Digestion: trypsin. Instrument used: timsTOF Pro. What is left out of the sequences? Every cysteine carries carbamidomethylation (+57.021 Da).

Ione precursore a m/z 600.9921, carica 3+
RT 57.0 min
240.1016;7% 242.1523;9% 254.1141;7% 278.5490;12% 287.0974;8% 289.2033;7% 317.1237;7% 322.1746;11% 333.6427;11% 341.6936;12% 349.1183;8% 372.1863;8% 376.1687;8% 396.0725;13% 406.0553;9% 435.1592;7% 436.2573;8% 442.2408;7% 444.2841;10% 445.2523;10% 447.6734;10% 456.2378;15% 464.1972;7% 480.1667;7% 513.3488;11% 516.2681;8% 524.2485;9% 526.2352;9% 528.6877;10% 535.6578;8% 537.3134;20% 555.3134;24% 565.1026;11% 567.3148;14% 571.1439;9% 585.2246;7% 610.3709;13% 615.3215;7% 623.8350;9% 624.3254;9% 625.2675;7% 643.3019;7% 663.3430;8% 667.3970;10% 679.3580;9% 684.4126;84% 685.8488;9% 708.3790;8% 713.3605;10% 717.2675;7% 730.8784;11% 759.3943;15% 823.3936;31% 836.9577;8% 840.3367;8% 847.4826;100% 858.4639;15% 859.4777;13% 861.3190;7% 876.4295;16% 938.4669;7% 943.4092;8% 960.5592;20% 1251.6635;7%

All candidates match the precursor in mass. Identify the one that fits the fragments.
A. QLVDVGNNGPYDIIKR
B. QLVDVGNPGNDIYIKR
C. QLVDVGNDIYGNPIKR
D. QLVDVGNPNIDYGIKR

Choose C, QLVDVGNDIYGNPIKR.

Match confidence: near certain
Fragment ions: 242.1523 -> b2, 287.0974 -> int GND, 456.2378 -> b4, 513.3488 -> y4, 537.3134 -> b5-H2O, 555.3134 -> b5, 610.3709 -> y5-NH3, 615.3215 -> y11-NH3++, 623.8350 -> y11++, 667.3970 -> y6-NH3, 684.4126 -> y6, 708.3790 -> b7-H2O, 730.8784 -> y13++, 823.3936 -> b8-H2O, 836.9577 -> y15++, 847.4826 -> y7, 960.5592 -> y8